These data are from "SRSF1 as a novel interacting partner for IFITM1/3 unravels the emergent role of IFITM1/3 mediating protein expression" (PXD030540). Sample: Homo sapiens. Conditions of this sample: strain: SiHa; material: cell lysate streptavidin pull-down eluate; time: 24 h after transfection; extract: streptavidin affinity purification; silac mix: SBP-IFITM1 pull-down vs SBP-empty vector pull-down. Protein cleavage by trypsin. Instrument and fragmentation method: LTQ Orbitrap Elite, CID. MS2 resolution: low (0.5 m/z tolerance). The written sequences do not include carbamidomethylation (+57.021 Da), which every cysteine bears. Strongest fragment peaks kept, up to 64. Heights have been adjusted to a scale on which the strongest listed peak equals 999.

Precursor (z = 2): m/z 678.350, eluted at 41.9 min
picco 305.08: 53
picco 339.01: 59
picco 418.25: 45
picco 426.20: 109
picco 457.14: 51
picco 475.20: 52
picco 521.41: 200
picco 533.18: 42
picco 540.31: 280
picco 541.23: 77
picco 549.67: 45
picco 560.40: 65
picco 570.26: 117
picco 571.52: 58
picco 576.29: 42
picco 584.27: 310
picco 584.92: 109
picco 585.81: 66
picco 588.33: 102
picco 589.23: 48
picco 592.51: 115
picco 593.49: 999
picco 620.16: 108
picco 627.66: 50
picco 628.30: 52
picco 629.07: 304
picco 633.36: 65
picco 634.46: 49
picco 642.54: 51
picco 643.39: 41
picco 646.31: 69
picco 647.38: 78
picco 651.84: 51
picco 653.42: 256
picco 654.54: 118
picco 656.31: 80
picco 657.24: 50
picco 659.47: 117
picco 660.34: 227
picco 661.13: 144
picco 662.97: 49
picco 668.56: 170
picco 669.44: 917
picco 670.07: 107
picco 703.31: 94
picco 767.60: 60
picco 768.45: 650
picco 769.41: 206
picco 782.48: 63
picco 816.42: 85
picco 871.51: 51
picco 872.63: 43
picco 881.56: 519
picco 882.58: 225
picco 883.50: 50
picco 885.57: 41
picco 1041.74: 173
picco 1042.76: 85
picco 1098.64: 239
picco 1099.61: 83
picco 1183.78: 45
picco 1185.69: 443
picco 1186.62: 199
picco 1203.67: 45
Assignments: 426.20 -> y4, 540.31 -> y5 +N, 653.42 -> y6 +I, 768.45 -> y7 +D, 881.56 -> y8 +L, 1041.74 -> y9 +C, 521.41 -> y9^2, 1098.64 -> y10 +G, 1185.69 -> y11 +S, 593.49 -> y11^2, 629.07 -> y12^2 +A, 475.20 -> b5, 588.33 -> b6 +L, 703.31 -> b7 +D, 816.42 -> b8 +I, 1203.67 -> b12, 457.14 -> b5-18, 570.26 -> b6-18, 560.40 -> a6, 669.44 -> parent-18^2, 541.23 -> y5+i, 589.23 -> b6+i, 654.54 -> y6+i, 769.41 -> y7+i, 882.58 -> y8+i, 1042.76 -> y9+i, 1099.61 -> y10+i
Ranking:
1. VASGCLDINSSVK[Label:13C(6)] (prob. 99%)
Modified residues: a heavy SILAC label on K13; Formula: C49[13C]6H96N16O21S; Theoretical neutral mass: 1354.6858 Da; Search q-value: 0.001; Protein's organism: Homo sapiens; Precursor neutral mass: 1354.685 Da